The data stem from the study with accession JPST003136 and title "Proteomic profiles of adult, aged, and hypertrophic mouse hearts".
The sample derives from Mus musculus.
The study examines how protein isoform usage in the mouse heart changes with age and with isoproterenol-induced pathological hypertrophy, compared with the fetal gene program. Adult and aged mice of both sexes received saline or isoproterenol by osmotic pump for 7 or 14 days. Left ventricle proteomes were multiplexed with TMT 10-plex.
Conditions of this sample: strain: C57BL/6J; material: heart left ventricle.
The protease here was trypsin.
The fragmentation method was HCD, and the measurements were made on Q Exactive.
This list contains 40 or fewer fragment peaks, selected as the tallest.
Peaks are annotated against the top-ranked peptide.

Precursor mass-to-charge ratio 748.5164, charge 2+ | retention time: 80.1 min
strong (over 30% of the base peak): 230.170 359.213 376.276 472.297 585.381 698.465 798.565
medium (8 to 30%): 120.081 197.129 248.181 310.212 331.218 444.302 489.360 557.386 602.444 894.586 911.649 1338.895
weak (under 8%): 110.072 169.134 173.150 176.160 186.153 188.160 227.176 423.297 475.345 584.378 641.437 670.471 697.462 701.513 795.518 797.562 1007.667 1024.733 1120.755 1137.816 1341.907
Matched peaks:
- 376.276: y1
- 489.360: y2
- 602.444: y3
- 701.513: y4
- 798.565: y5
- 911.649: y6
- 1024.733: y7
- 1137.816: y8
- 359.213: b1
- 472.297: b2
- 585.381: b3
- 698.465: b4
- 795.518: b5
- 894.586: b6
- 1007.667: b7
- 1120.755: b8
- 331.218: a1
- 444.302: a2
- 557.386: a3
- 670.471: a4
- 169.134: int PV-28
- 197.129: int PV
- 227.176: int LL
- 310.212: int LPV
- 423.297: int LLPV
- 230.170: whole tag
Candidate: (+229.16)-ELLLPVLIK(+229.16)
Posterior probability: 99%
Could also be: none close
Mods: a TMT 6/10/11-plex tag on the N-terminus and a TMT 6/10/11-plex tag on K9 | Formula: C67[13C]8H132N12[15N]2O16 | Theoretical neutral mass: 1495.0155 Da | Matched intensity: 90% | Bonds covered: 8 of 8 | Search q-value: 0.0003 | Organism: Mus musculus | Precursor neutral mass: 1495.018 Da | Order not fixed by the main ion series: none